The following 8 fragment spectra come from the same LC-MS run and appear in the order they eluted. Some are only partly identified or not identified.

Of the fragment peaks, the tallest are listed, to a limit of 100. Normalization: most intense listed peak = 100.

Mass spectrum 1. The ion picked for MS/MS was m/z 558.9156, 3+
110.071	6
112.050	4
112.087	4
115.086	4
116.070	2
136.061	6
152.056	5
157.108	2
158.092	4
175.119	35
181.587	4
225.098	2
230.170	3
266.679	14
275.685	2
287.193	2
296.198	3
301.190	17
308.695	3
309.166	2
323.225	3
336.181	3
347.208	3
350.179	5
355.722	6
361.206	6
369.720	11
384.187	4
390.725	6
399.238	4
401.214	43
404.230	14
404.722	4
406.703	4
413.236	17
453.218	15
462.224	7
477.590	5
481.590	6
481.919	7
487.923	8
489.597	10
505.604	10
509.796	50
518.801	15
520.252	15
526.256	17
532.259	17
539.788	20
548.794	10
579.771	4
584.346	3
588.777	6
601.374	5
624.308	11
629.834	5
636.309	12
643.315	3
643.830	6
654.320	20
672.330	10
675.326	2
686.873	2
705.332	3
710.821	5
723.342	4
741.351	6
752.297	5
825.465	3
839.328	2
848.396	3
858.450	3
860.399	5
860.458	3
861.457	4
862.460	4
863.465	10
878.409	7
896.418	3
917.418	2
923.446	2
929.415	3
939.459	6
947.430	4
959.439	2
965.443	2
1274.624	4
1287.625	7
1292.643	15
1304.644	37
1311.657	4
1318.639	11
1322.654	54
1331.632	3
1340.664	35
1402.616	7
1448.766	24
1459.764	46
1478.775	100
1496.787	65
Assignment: [+304.2071]-ARS[+79.9663]HSPSS[+79.9663]PER
Conf.: probable, 90%
Runners-up: [+304.2071]-ARS[+79.9663]HSPS[+79.9663]SPER [outside chance, 10%]
Peak annotations, taking the likeliest candidate:
y1 +R: 175.12
y3 +PE: 401.21
y6 +PSS[+79.9663]: 752.30
y7 +S: 839.33
b2++ +[+304.2071]-AR: 266.68
b3++ +S[+79.9663]: 350.18
b5 +HS: 923.45
b5++: 462.22
y1-H2O: 157.11
y1-NH3: 158.09
y3-NH3: 384.19
y6-H3PO4: 654.32
y7-H3PO4: 741.35
y8-H3PO4: 878.41
b3-H3PO4: 601.37
b3-H3PO4++: 301.19
b4-H3PO4++: 369.72
b5-H3PO4: 825.47
b5-H3PO4++: 413.24
b5-H2O++: 453.22
b8-H3PO4++: 588.78
parent-H3PO4+++: 526.26
immonium H: 110.07
immonium R-NH3: 112.09

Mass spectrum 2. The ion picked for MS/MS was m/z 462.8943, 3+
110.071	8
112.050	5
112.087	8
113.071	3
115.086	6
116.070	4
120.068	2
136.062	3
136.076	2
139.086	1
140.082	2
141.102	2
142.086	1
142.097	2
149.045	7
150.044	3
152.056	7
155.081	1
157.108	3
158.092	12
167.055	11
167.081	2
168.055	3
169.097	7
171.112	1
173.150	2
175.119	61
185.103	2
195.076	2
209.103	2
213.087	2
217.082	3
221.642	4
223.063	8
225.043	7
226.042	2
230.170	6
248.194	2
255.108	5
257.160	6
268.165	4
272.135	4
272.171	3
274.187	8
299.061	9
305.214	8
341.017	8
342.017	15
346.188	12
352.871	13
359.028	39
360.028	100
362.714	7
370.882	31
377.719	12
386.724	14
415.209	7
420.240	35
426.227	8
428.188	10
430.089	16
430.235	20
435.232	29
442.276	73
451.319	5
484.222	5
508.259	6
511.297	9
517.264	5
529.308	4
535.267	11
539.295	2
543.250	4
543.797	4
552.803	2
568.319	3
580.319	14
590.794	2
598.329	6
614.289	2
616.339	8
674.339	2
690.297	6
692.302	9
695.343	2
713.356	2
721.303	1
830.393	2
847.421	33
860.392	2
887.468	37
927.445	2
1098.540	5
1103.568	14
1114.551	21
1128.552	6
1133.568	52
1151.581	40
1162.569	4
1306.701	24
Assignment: [+304.2071]-DDRS[+79.9663]SPAVR
Conf.: favoured, 70%
Runners-up: [+304.2071]-DDRSS[+79.9663]PAVR [outside chance, 30%]
Peak annotations, taking the likeliest candidate:
y1 +R: 175.12
y2 +V: 274.19
y4 +PA: 442.28
y4++: 221.64
y5 +S: 529.31
y8++ +DRS[+79.9663]: 484.22
b1 +[+304.2071]-D: 420.24
b2 +D: 535.27
b3++ +R: 346.19
y1-H2O: 157.11
y1-NH3: 158.09
y2-NH3: 257.16
y5-H2O: 511.30
y6-H3PO4: 598.33
y7-H3PO4++: 377.72
y8-H3PO4++: 435.23
b3-NH3: 674.34
b5-H3PO4: 847.42
b7-H3PO4++: 508.26
parent-H3PO4+++: 430.24
PAV internal: 268.17
immonium R-NH3: 112.09
intact tag: 305.21

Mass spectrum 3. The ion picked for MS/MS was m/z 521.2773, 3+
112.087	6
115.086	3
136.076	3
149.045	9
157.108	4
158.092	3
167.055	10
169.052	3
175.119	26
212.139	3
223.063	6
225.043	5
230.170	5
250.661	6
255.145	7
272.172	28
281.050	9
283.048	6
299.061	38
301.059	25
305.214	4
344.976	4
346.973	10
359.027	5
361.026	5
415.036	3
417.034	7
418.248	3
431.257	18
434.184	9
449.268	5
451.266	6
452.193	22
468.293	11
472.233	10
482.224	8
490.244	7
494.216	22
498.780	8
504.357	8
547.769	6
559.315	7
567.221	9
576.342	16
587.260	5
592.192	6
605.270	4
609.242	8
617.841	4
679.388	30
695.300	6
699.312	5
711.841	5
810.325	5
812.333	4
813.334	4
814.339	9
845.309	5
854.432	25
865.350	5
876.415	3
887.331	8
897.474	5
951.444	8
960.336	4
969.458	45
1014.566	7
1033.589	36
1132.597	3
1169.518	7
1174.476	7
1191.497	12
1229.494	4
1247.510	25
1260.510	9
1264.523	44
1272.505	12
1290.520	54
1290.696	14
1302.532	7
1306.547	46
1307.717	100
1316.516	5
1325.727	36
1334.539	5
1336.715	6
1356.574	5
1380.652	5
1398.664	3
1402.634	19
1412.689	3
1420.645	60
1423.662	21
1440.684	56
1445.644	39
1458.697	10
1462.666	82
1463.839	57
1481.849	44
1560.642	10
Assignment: [+304.2071]-GS[+79.9663]PTRPNPPVR
Conf.: uncertain, 55%
Runners-up: [+304.2071]-GS[+79.9663]PTRPNPVPR [outside chance, 25%]; [+304.2071]-GSPT[+79.9663]RPNPPVR [outside chance, 10%]
Peak annotations, taking the likeliest candidate:
y1 +R: 175.12
y4 +PPV: 468.29
y6 +PN: 679.39
y7++ +R: 418.25
y9 +PT: 1033.59
b7++: 547.77
y1-H2O: 157.11
y1-NH3: 158.09
y4-NH3: 451.27
b2-H3PO4: 431.26
b7-H3PO4++: 498.78
immonium R-NH3: 112.09
intact tag: 305.21

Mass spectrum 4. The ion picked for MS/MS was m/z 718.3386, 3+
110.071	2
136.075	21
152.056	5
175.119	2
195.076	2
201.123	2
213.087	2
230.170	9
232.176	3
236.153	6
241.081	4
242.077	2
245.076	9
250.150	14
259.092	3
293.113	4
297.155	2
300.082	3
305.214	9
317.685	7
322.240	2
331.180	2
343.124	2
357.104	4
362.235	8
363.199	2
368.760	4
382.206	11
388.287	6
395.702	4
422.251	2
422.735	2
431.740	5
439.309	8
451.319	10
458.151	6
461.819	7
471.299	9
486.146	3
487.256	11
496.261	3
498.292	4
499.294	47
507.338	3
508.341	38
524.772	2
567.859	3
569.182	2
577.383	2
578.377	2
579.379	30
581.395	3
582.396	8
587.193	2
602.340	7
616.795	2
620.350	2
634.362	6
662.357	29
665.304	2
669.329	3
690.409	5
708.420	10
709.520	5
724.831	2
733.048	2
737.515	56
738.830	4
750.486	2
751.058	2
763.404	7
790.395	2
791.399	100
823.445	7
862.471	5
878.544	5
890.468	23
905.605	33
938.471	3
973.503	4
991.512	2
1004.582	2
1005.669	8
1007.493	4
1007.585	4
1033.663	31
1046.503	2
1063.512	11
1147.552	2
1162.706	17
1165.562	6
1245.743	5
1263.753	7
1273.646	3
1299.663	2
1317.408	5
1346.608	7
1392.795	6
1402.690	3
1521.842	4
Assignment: [+304.2071]-GHYEVTGS[+79.9663]DDEAGK[+304.2071]
Conf.: secure, 98%
Runners-up: none
Peak annotations:
y1 +K[+304.2071]: 451.32
y2 +G: 508.34
y3 +A: 579.38
y4 +E: 708.42
y5 +D: 823.45
y6 +D: 938.47
b1 +[+304.2071]-G: 362.24
b2 +H: 499.29
b2++: 250.15
b3 +Y: 662.36
b4 +E: 791.40
b5 +V: 890.47
b6 +T: 991.51
b6++: 496.26
b7++ +G: 524.77
y4-H2O: 690.41
y7-H3PO4: 1007.49
y9-H3PO4: 1165.56
b6-H2O: 973.50
b6-H2O++: 487.26
b9-H3PO4++: 616.80
b11-H3PO4++: 738.83
a2: 471.30
a3: 634.36
a4: 763.40
a5: 862.47
VT internal: 201.12
DE internal: 245.08
YE internal: 293.11
immonium H: 110.07
immonium Y: 136.08
intact tag: 305.21

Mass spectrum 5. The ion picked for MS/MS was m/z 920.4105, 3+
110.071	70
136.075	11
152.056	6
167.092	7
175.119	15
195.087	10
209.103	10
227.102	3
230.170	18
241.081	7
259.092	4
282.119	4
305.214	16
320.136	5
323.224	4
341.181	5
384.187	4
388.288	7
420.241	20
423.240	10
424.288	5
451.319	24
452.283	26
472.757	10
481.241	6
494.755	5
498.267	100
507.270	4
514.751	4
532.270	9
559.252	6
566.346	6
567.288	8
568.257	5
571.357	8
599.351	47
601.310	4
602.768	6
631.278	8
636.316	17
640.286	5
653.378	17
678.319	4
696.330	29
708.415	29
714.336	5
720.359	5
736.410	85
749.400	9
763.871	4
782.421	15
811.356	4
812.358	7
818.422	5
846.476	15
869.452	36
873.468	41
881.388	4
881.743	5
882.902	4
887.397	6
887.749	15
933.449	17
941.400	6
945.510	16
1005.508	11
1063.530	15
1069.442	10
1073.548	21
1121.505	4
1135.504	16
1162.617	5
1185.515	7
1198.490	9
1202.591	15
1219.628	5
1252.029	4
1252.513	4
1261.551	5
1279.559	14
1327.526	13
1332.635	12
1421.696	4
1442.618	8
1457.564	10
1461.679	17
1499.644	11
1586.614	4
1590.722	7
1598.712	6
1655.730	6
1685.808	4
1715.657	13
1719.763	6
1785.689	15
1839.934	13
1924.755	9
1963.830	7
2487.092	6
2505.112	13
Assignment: [+304.2071]-DSELS[+79.9663]DSDSGYGVGHSESDK[+304.2071]
Conf.: probable, 90%
Runners-up: [+304.2071]-DSELSDS[+79.9663]DSGYGVGHSESDK[+304.2071] [outside chance, 10%]
Peak annotations, taking the likeliest candidate:
y1 +K[+304.2071]: 451.32
y2 +D: 566.35
y3 +S: 653.38
y4 +E: 782.42
y5 +S: 869.45
y7 +GH: 1063.53
y7++: 532.27
y9 +GV: 1219.63
y11++ +GY: 720.36
y12++ +S: 763.87
b1 +[+304.2071]-D: 420.24
b2 +S: 507.27
b3 +E: 636.32
b4 +L: 749.40
y6-H2O++: 494.76
y9-NH3: 1202.59
y9-H2O++: 601.31
y11-H2O: 1421.70
y19-H3PO4++: 1121.51
b5-H3PO4: 818.42
b6-H3PO4: 933.45
b8-H3PO4: 1135.50
b10-H3PO4: 1279.56
b11-H3PO4: 1442.62
b12-H3PO4: 1499.64
b13-H3PO4: 1598.71
b14-H3PO4: 1655.73
parent-H3PO4+++: 887.75
GHS internal: 282.12
immonium H: 110.07
immonium Y: 136.08
intact tag: 305.21

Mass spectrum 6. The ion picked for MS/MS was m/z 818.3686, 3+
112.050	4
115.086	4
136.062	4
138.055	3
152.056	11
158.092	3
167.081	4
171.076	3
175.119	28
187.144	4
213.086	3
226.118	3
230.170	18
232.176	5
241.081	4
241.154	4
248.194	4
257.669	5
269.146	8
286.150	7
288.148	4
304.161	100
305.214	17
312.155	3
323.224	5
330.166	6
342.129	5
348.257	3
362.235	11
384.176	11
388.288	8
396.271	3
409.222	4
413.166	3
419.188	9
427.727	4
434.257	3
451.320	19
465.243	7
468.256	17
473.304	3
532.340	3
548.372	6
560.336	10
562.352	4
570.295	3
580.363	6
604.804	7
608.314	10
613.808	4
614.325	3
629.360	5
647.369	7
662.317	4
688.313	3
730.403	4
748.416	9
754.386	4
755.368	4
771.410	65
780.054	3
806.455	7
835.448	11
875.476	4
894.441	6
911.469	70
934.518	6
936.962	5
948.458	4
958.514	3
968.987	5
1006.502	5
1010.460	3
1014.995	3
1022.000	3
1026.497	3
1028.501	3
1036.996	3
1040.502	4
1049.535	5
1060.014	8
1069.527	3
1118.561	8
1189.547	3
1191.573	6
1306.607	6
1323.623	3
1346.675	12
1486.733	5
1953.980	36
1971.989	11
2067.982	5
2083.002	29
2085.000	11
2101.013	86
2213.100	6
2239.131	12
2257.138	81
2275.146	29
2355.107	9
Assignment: [+304.2071]-GPTSTSVDS[+79.9663]IDGT[+79.9663]PVRDER
Conf.: secure, 98%
Runners-up: none
Peak annotations:
y1 +R: 175.12
y2 +E: 304.16
y3 +D: 419.19
y4++ +R: 288.15
y6 +PV: 771.41
b1 +[+304.2071]-G: 362.24
b3 +PT: 560.34
b4 +S: 647.37
b5 +T: 748.42
b6 +S: 835.45
b7 +V: 934.52
b8 +D: 1049.54
y1-NH3: 158.09
y2-H2O: 286.15
y6-NH3: 754.39
y7-H3PO4++: 427.73
y8-H3PO4: 911.47
y9-H3PO4: 1026.50
y10-H3PO4++: 570.30
b4-H2O: 629.36
b5-H2O: 730.40
b9-H3PO4: 1118.56
b11-H3PO4: 1346.68
a3: 532.34
PVRD internal: 468.26
intact tag: 305.21

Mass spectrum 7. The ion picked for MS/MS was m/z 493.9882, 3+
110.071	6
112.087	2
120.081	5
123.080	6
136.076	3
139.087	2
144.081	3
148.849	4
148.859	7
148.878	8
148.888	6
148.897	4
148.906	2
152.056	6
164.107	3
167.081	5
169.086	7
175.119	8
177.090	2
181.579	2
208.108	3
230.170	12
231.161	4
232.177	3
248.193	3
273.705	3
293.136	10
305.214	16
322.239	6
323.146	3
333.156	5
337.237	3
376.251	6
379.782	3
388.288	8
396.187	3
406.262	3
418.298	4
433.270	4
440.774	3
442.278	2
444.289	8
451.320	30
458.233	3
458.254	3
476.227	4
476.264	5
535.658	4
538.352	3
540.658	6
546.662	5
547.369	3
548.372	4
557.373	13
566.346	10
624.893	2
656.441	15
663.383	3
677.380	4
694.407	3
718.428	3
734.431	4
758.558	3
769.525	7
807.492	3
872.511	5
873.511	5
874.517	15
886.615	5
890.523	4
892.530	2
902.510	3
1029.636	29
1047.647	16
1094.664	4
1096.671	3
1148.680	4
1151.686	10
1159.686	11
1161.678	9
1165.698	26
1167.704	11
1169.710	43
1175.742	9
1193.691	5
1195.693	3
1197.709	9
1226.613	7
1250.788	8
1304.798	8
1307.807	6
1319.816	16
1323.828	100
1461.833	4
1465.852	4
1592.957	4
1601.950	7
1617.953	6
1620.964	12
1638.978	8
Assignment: [+304.2071]-RLVIQDK[+304.2071]
Conf.: secure, 99%
Runners-up: none
Peak annotations:
y1 +K[+304.2071]: 451.32
y2 +D: 566.35
y3 +Q: 694.41
y4 +I: 807.49
b1++ +[+304.2071]-R: 231.16
b3++ +LV: 337.24
b6 +IQD: 1029.64
y3-NH3: 677.38
b2-NH3: 557.37
b3-NH3: 656.44
b4-NH3: 769.53
immonium R-NH3: 112.09
intact tag: 305.21

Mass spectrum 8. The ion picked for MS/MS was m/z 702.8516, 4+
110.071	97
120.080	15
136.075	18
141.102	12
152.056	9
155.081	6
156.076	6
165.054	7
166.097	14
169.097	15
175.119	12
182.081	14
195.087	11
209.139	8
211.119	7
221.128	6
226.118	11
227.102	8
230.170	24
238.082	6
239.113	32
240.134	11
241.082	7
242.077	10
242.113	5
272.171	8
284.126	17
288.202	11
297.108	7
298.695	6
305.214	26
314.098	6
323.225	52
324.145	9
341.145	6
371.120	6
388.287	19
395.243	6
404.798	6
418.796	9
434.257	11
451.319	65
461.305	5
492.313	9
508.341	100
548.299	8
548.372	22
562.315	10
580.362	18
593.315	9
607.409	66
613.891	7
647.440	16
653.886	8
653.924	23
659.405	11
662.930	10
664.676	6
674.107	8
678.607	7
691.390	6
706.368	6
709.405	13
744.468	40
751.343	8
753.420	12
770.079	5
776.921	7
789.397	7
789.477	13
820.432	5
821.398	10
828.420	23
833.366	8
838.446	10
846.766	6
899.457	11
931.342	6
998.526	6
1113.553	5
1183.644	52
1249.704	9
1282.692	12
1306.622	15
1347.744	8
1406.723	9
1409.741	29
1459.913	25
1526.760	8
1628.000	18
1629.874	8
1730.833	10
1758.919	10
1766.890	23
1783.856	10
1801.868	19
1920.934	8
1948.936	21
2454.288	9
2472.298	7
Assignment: [+304.2071]-HTFS[+79.9663]GVASVESSSGEAFHVGK[+304.2071]
Conf.: outside chance, 25%
Runners-up: [+304.2071]-HT[+79.9663]FSGVASVESSSGEAFHVGK[+304.2071] [outside chance, 20%]; [+304.2071]-HTFSGVAS[+79.9663]VESSSGEAFHVGK[+304.2071] [outside chance, 15%]; [+304.2071]-HTFSGVASVESS[+79.9663]SGEAFHVGK[+304.2071] [outside chance, 10%]; something else [outside chance, 30%]
Peak annotations, taking the likeliest candidate:
y1 +K[+304.2071]: 451.32
y2 +G: 508.34
y3 +V: 607.41
y4 +H: 744.47
y11: 1409.74
immonium H: 110.07
immonium F: 120.08
intact tag: 305.21

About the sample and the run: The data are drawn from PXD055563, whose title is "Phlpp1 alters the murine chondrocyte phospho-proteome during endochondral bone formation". The sample was taken from Mus musculus. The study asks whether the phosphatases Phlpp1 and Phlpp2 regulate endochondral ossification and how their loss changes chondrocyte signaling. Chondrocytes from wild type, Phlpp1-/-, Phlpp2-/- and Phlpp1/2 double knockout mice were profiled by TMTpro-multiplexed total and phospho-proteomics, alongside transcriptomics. The digesting enzyme was trypsin. Acquisition was done on Orbitrap Fusion Lumos.